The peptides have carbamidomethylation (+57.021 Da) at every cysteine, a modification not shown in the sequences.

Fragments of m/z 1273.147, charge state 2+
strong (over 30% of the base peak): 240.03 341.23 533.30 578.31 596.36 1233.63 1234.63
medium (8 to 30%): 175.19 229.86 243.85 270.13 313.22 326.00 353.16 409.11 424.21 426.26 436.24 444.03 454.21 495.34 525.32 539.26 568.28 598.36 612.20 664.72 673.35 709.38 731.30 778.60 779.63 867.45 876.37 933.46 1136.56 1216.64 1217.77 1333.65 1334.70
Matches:
- TPAALAALSLTGSGTPPTAGNYPSSSR | 99%
Share of listed intensity explained: 62%; Cleavages seen: 13 of 26; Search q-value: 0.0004; Residues the ladder does not order: T1-A3, S9-G14, P17-A19, G20-Y22
Marked peaks: [(175.19, "y(1)+"), (270.13, "b(3)+"), (313.22, "a(4)+"), (341.23, "b(4)+"), (426.26, "a(5)+"), (436.24, "y(4)+"), (454.21, "b(5)+"), (525.32, "b(6)+"), (533.30, "y(5)+"), (568.28, "a(7)+"), (578.31, "b(7)-H2O+"), (596.36, "b(7)+"), (709.38, "b(8)+"), (778.60, "b(9)-H2O+"), (867.45, "y(8)+"), (1136.56, "y(11)+"), (1216.64, "y(12)-NH3+"), (1217.77, "y(12)-NH3+ M+1"), (1233.63, "y(12)+"), (1234.63, "y(12)+ M+1"), (1334.70, "y(13)+")]

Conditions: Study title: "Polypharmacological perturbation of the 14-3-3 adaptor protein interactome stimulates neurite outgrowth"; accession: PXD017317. Biological source: Rattus norvegicus. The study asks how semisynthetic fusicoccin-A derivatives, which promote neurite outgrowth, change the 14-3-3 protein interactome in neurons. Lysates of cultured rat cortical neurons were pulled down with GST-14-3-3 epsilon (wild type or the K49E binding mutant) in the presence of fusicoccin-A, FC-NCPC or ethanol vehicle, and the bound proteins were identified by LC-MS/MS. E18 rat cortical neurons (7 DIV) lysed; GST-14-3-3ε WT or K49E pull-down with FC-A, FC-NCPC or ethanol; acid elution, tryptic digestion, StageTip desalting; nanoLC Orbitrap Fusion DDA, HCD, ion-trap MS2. Sample details: material: cortical neuron lysate; time: 7 days in vitro; extract: GST-14-3-3 epsilon pull-down. The peptides come from proteins digested with trypsin. Instrument | Orbitrap Fusion. The fragment scans are low resolution (about ±0.5 m/z).